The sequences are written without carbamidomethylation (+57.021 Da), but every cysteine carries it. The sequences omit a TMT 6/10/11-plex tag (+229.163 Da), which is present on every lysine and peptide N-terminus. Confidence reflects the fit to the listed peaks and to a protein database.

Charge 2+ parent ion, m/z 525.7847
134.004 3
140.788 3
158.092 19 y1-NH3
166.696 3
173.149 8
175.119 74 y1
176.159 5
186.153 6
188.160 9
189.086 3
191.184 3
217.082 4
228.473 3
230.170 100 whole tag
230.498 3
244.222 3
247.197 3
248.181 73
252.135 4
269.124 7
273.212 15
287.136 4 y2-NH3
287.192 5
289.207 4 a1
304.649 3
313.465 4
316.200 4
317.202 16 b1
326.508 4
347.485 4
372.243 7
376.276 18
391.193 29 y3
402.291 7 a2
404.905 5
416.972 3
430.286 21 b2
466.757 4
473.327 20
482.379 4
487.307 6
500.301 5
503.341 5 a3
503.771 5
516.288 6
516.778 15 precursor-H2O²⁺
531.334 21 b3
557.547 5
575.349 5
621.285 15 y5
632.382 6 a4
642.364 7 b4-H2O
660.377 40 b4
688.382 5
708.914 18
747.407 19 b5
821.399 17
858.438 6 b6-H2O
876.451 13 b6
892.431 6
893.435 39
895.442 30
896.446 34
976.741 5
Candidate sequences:
1) SLTESER	95%
Modifications: only the fixed ones; Monoisotopic mass: 1049.5556 Da; Intensity explained: 50%; Cleavages seen: 6 of 6; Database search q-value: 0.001; From protein: Centrosome-associated protein 350 (CEP350, Q5VT06); Organism: Homo sapiens; Residues whose order the peaks leave open: none

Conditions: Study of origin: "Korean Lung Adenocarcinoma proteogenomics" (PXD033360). Taxonomy: Homo sapiens. The sample: material: lung tissue; clinical group: never-smoker lung adenocarcinoma without EGFR or ALK alteration; extract: tryptic peptides, high-pH reversed-phase fraction, global proteome; fraction: 20. Proteolysis was carried out with trypsin. Recorded with HCD fragmentation (instrument: Q Exactive).